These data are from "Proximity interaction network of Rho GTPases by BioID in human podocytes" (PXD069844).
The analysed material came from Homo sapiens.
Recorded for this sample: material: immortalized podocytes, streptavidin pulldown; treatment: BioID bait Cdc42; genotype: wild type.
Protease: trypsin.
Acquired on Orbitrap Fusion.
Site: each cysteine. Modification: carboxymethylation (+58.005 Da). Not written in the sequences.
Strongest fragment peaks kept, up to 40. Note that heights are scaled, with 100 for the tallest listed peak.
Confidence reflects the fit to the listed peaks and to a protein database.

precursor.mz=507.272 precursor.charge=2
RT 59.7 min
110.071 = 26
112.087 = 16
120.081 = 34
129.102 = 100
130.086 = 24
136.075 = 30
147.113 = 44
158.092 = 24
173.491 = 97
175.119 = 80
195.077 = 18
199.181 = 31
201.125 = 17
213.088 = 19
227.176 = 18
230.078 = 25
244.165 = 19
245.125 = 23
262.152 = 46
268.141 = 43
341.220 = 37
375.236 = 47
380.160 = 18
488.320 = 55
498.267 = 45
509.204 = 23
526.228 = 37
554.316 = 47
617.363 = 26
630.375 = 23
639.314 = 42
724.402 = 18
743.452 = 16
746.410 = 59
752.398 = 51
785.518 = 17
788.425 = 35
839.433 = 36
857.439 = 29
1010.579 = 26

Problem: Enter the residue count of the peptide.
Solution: It contains 8 residues.

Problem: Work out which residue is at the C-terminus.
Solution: Arginine, i.e. R.

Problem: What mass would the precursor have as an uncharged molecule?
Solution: 1012.529 Da = 2 × (m/z − 1.00728).

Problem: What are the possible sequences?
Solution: [Gln->pyro-Glu]-QREELLSR, probability 99%

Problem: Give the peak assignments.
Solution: 112.087 is imm(R-NH3); 158.092 is y1-NH3; 175.119 is y1; 199.181 is internal LL-CO; 201.125 is internal LS; 227.176 is internal LL; 245.125 is y2-NH3; 262.152 is y2; 268.141 is b2; 375.236 is y3; 380.160 is b3-NH3; 488.320 is y4; 498.267 is parent-H2O++; 509.204 is b4-NH3; 526.228 is b4; 617.363 is y5; 639.314 is b5; 724.402 is a6; 746.410 is y6; 752.398 is b6; 839.433 is b7

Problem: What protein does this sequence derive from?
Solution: Golgi SNAP receptor complex member 2 (GOSR2, O14653), residues 100 to 107.

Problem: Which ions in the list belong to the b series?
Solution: b2, b4, b5, b6 and b7.

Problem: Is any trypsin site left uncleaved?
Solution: Total missed: 1 (after R2).